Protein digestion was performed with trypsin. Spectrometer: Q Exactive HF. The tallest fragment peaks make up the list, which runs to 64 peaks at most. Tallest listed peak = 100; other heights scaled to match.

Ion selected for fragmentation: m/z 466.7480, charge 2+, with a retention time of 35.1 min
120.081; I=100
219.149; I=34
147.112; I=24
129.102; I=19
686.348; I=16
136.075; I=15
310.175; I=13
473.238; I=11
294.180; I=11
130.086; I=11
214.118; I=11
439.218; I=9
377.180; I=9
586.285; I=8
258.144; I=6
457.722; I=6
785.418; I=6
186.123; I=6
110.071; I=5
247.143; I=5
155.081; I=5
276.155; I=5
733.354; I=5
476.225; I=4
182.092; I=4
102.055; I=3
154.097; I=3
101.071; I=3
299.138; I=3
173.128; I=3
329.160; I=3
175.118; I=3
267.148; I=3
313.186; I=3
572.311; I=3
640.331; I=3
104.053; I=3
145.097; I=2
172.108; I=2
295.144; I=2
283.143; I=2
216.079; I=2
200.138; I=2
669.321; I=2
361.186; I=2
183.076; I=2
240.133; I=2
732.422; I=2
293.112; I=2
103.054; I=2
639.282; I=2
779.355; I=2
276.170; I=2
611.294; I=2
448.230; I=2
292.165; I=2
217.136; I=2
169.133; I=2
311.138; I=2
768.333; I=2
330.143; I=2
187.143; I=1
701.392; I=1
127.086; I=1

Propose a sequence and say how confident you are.
FVNVYYK
Confidence: near certain, 99%

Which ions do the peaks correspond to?
147.112 is y1+ +K, 310.175 is y2+ +Y, 473.238 is y3+ +Y, 572.311 is y4+ +V, 686.348 is y5+ +N, 785.418 is y6+ +V, 247.143 is b2+ +FV, 361.186 is b3+ +N, 129.102 is y1-H2O+, 130.086 is y1-NH3+, 292.165 is y2-H2O+, 669.321 is y5-NH3+, 219.149 is a2+, 186.123 is VN-CO internal, 214.118 is VN internal, 313.186 is VNV internal, 377.180 is NVY internal, 120.081 is imm(F), 136.075 is imm(Y)

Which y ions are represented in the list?
y1, y2, y3, y4, y5 and y6.

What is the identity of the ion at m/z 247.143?
It is b2+ at m/z 247.143: the first 2 residues (FV), charge 1+.